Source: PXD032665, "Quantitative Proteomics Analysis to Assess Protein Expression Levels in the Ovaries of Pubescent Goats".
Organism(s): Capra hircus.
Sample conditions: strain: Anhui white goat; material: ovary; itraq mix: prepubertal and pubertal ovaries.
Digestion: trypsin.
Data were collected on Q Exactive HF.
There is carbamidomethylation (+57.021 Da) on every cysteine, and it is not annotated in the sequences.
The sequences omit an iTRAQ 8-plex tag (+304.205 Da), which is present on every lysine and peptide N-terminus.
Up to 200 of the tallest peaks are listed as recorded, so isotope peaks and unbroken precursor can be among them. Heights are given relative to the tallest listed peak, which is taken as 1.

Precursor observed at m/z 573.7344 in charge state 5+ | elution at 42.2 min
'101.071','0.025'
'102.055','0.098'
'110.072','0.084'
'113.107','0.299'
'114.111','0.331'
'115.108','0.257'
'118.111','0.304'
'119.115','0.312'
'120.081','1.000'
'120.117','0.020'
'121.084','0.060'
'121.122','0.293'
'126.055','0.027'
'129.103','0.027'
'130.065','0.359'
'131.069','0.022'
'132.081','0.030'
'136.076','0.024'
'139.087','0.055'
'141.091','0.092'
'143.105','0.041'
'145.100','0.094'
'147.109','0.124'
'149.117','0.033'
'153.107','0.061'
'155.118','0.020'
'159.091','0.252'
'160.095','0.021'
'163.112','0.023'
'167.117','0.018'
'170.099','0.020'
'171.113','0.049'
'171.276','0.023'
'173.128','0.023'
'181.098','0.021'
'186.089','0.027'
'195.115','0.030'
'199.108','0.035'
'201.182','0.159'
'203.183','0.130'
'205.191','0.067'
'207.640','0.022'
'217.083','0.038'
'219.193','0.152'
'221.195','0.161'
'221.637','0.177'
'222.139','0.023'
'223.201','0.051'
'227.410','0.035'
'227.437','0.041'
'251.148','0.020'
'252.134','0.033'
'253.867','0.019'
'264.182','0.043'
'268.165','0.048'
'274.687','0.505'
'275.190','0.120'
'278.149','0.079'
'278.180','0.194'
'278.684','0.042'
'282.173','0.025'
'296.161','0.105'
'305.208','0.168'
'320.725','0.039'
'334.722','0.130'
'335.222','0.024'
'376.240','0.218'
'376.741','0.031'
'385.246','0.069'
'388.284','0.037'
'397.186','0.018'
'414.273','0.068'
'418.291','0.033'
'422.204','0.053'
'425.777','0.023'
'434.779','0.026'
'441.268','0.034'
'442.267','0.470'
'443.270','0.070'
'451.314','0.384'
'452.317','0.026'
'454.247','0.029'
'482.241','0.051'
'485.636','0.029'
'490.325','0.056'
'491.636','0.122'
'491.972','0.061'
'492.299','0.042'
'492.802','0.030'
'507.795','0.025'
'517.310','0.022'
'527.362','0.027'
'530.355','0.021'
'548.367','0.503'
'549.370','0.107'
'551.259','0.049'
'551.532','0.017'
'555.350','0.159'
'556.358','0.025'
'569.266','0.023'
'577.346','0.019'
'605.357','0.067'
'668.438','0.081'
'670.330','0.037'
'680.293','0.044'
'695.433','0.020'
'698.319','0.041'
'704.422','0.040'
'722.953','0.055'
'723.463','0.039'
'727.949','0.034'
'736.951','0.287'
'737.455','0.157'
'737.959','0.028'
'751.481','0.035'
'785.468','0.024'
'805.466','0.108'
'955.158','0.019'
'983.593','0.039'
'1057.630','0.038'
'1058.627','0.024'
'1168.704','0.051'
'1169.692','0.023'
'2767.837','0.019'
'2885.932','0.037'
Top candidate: HIITVDGKPPTWSEFPK
Confidence: 99%
PTMs: only the fixed ones
Elemental formula: C113[13C]21H210N31[15N]3O34
Calculated mass: 2863.6364 Da
Precursor mass error: -0.3 ppm
Share of listed intensity explained: 62%
Species: Capra hircus
Assignments: 451.314 y1, 548.367 y2, 274.687 y2++, 695.433 y3, 442.267 b1, 221.637 b1++, 555.350 b2, 278.180 b2++, 668.438 b3, 334.722 b3++, 385.246 b4++, 434.779 b5++, 492.299 b6++, 736.951 b8++, 491.636 b8+++, 785.468 b9++, 530.355 y2-H2O, 751.481 b4-H2O, 376.240 b4-H2O++, 425.777 b5-H2O++, 727.949 b8-H2O++, 414.273 a1, 527.362 a2, 171.113 internal-PT-CO, 181.098 internal-PT-H2O, 199.108 internal-PT, 278.149 internal-PPT-H2O, 296.161 internal-PPT, 490.325 internal-GK, 569.266 internal-PPTWS, 704.422 internal-VDGK, 102.055 immonium E, 110.072 immonium H, 159.091 immonium W, 305.208 tag ion, 113.107 reporter ion, 114.111 reporter ion, 115.108 reporter ion, 118.111 reporter ion, 119.115 reporter ion, 120.117 reporter ion, 121.122 reporter ion, 160.095 immonium W isotope, 222.139 b1++ isotope, 275.190 y2++ isotope, 278.684 b2++ isotope, 335.222 b3++ isotope, 376.741 b4-H2O++ isotope, 443.270 b1 isotope, 452.317 y1 isotope, 491.972 b8+++ isotope, 492.802 b6++ isotope, 549.370 y2 isotope, 556.358 b2 isotope, 737.455 b8++ isotope, 737.959 b8++ 2nd isotope